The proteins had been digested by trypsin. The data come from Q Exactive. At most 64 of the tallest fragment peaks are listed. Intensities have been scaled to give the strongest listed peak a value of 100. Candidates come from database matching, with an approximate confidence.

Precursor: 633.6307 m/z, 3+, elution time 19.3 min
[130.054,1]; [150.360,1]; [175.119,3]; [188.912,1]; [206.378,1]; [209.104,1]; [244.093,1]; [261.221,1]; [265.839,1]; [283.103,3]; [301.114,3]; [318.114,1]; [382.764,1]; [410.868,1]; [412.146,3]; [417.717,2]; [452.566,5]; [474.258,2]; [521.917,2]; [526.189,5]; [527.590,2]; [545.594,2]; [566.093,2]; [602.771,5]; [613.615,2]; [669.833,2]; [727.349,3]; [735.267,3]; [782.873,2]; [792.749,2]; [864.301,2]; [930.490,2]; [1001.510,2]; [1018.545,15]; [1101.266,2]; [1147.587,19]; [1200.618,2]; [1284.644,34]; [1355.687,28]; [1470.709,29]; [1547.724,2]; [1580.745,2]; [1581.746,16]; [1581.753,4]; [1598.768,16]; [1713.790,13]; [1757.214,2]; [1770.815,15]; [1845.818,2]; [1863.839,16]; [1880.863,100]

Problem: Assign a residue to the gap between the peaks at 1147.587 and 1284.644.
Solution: The distance between the peaks is 137.057, which fits the residue mass of histidine (H), 137.059.

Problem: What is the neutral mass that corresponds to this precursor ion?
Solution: That works out to 1897.870 Da: (m/z − 1.00728) × 3.

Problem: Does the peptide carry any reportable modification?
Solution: No, none to report.

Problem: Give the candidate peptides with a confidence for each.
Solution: QGDQDAHEAIRPSSTMR [99%]

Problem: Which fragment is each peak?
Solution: 175.119 y1, 417.717 y7(2+), 474.258 y8(2+), 1018.545 y9, 1147.587 y10, 1284.644 y11, 1355.687 y12, 1470.709 y13, 1598.768 y14, 1713.790 y15, 1770.815 y16, 301.114 b3, 1001.510 y9-NH3, 669.833 y12-NH3(2+), 727.349 y13-NH3(2+), 1580.745 y14-H2O, 1581.746 y14-NH3, 283.103 b3-H2O, 412.146 b4-NH3, 526.189 b5-H2O, 735.267 b7-NH3, 602.771 b11-NH3(2+), 209.104 internal-AH, 244.093 internal-DQ

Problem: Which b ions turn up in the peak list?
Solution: b3.

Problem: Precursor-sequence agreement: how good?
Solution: Theory gives m/z 633.6306; the error is then +0.1 ppm.

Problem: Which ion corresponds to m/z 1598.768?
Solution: m/z 1598.768 is identified as y14, representing the last 14 residues (QDAHEAIRPSSTMR), charge 1+.

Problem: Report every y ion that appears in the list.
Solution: y1, y7, y8, y9, y10, y11, y12, y13, y14, y15 and y16.